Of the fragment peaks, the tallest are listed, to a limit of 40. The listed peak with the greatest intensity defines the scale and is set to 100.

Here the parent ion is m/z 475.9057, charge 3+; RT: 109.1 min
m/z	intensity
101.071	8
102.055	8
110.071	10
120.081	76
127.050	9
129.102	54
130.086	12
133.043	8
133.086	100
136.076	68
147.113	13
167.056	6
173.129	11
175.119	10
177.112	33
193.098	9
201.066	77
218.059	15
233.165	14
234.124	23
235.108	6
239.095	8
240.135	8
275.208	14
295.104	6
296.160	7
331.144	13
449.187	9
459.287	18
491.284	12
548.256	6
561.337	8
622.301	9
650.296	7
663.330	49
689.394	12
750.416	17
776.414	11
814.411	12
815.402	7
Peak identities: 102.055 is imm(E) | 129.102 is y1-H2O | 130.086 is y1-NH3 | 133.043 is a1 | 136.076 is imm(Y) | 147.113 is y1 | 218.059 is b2 | 275.208 is y2 | 331.144 is b3 | 491.284 is y4 | 622.301 is a6 | 650.296 is b6 | 663.330 is y6 | 776.414 is y7
Match: C[Carbamidomethyl]GIVGYIGDSEKK
P(correct): 99%
Other contenders: n/a
Molecular formula: C61H100N16O21S; Calculated mass: 1424.6970 Da; Explained intensity: 36%; Bonds covered: 7 of 12; Taxon: Helicobacter pylori; Residues the ladder does not order: C1-G2, V4-Y6, G8-D9, S10-E11

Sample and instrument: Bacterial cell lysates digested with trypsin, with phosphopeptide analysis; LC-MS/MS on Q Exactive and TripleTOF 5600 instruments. Sample details: organism: Helicobacter pylori. Proteins were digested with trypsin.